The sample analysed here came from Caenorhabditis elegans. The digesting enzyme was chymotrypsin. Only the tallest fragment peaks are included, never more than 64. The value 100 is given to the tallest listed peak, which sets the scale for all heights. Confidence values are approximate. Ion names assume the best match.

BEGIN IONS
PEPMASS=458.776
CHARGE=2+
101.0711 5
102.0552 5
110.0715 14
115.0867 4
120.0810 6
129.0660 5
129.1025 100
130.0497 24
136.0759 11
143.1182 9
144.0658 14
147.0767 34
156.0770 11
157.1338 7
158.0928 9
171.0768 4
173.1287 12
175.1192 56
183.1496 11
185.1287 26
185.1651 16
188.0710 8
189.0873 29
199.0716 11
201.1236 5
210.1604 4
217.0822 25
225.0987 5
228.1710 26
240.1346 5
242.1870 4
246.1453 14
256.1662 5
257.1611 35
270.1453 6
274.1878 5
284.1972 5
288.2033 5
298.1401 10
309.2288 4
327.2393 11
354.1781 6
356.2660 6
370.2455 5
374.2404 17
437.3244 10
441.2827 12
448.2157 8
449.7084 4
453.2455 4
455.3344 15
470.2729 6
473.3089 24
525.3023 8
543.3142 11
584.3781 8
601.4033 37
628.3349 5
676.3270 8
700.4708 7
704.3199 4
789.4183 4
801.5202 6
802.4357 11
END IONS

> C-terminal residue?
Residue: glutamine (Q).

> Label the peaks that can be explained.
101.0711 -> imm. Q; 129.0660 -> y1-H2O; 130.0497 -> y1-NH3; 147.0767 -> y1; 189.0873 -> a2; 199.0716 -> b2-H2O; 217.0822 -> b2; 246.1453 -> y2; 298.1401 -> b3-H2O; 327.2393 -> int(VKV); 356.2660 -> int(KVK); 374.2404 -> y3; 455.3344 -> int(VKVK); 473.3089 -> y4; 525.3023 -> b5-H2O; 543.3142 -> b5; 584.3781 -> y5-NH3; 601.4033 -> y5; 700.4708 -> y6; 801.5202 -> y7

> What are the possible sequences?
1. DTVKVKVQ	0.99

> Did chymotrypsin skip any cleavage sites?
There are none.

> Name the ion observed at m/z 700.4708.
m/z 700.4708 is y6: the last 6 residues (VKVKVQ), charge 1+.

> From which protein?
Mitochondrial ornithine transporter 1 (CELE_T10F2.2, Q10050), residues 44 to 51.